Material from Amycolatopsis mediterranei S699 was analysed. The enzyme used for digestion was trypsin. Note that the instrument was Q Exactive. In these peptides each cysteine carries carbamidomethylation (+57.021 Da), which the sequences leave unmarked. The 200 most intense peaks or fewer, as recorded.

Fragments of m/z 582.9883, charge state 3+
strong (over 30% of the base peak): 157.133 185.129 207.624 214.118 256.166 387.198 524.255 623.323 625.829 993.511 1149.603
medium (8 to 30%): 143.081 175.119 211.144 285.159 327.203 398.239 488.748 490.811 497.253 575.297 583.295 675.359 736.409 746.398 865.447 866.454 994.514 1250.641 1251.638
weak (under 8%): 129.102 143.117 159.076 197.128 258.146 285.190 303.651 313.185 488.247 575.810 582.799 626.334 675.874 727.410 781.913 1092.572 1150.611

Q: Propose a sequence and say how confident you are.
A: ALAAAVTGVQELVHPDR
Est. probability: 99%

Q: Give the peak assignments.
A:
157.13,a2+
185.13,b2+
387.20,y3+
524.26,y4+
256.17,b3+
993.51,y8+
214.12,internal AAA
625.83,y11++
1149.60,y10+
623.32,y5+
1250.64,y11+
865.45,y7+
175.12,y1+
736.41,y6+
994.51,y8+ isotope
327.20,b4+
575.30,y10++
866.45,y7+ isotope
1251.64,y11+ isotope
143.08,internal AA
488.75,y8-NH3++
497.25,y8++
746.40,y14++
675.36,y12++
398.24,b5+
781.91,y15++
1150.61,y10+ isotope
1092.57,y9+
488.25,y8-H2O++
313.19,internal AAAV
626.33,y11++ isotope
258.15,internal VTG
303.65,y5-NH3++
159.08,internal TG

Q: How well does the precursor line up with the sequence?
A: Calc. m/z 582.9881, error +0.4 ppm.

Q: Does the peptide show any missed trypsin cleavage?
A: There are none.

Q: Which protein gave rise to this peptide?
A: Kanosamine kinase (rifN, G0FS68), residues 225 to 241.